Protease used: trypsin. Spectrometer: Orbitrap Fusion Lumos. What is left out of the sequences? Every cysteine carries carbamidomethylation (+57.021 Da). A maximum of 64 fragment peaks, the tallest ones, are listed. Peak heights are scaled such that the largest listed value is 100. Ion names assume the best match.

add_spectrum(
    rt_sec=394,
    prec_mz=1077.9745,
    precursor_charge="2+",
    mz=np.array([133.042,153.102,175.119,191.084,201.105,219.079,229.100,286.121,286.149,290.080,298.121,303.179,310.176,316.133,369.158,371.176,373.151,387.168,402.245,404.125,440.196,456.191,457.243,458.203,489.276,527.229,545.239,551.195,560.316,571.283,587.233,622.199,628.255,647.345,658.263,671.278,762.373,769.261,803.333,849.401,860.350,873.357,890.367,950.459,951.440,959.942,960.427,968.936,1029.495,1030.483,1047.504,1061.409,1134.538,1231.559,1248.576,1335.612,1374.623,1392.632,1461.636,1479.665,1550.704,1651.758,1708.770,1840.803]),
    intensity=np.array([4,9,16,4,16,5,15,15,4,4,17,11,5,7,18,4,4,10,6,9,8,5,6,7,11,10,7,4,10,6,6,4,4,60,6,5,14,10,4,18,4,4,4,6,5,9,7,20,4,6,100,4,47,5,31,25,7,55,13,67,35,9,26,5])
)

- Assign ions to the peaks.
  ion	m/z
y1 +R	175.119
y2 +Q	303.179
y3 +V	402.245
y4 +S	489.276
y5 +A	560.316
y6 +S	647.345
y7 +D	762.373
y8 +S	849.401
y9 +T	950.459
y10 +P	1047.504
y11 +S	1134.538
y12 +N	1248.576
y13 +S	1335.612
y14 +G	1392.632
y15 +S	1479.665
y16 +A	1550.704
y17 +T	1651.758
y18 +G	1708.770
y20^2+ +PM	968.936
b2 +MS	219.079
b3 +P	316.133
y2-17	286.149
y10-18	1029.495
y10-17	1030.483
y12-17	1231.559
y14-18	1374.623
y20-17^2+	960.427
b3-18	298.121
b6-18	587.233
b7-18	658.263
a2	191.084
int. PM-28	201.105
int. PM	229.100
int. PMG	286.121
int. SPMG	373.151
int. PMGT	387.168
int. PMGTA	458.203
int. PMGTAS	545.239

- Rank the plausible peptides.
  MSPMGTASGSNSPTSDSASVQR
Est. probability: 0.99

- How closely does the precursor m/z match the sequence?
  The calculated m/z equals 1077.9731; accordingly, the error equals +1.3 ppm.

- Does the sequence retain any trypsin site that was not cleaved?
  None were missed.